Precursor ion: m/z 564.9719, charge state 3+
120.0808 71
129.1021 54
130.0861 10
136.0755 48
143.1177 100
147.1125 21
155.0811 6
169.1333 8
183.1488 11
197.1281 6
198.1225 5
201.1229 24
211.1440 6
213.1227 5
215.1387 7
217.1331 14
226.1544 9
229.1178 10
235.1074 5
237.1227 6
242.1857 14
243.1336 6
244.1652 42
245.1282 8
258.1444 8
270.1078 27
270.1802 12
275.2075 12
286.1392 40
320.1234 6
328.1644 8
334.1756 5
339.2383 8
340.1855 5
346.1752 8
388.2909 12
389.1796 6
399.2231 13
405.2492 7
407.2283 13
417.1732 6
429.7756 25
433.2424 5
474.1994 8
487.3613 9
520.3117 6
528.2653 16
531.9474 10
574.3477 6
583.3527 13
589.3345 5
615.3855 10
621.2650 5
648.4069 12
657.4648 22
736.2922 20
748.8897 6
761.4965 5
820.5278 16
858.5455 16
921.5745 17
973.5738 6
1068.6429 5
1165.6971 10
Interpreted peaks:
- 120.0808: imm(F)
- 129.1021: y1-H2O
- 130.0861: y1-NH3
- 136.0755: imm(Y)
- 147.1125: y1
- 169.1333: a2
- 197.1281: b2
- 226.1544: a3
- 244.1652: y2
- 270.1078: int(PGD)
- 320.1234: int(GDF)
- 339.2383: int(PLK)
- 405.2492: int(KLY)
- 407.2283: y3
- 417.1732: int(PGDF)
- 429.7756: y7^2+
- 474.1994: int(PGDFG)
- 520.3117: y4
- 531.9474: y14^3+
- 589.3345: y10^2+
- 615.3855: int(PLKLY)
- 621.2650: int(PGDFGF)
- 648.4069: y5
- 748.8897: y13^2+
- 761.4965: y6
- 858.5455: y7
- 973.5738: y8
Leading candidate: VPGDFGFDPLKLYPK [0.99]
Modified residues: none
Cleavages seen: 11 of 14
Source protein: Uncharacterized protein (PTTT1_LOCUS15981, A0A8J9SJA6)
Protein positions: 86-100
Precursor neutral mass: 1691.894 Da

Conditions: Organism(s): Phaeodactylum tricornutum. The study follows the in vivo localisation of fluorescently tagged iron starvation induced proteins in the diatom Phaeodactylum tricornutum under different iron sources and iron status. A global proteomic analysis compared iron-deficient cells with iron-deficient cells exposed to the siderophore-analogue gallium-desferrichrome (Ga(III)-DFCH) to identify cellular responses to siderophores. The sample: material: cells. Peptides were generated by digestion with trypsin. Acquired on Q Exactive Plus.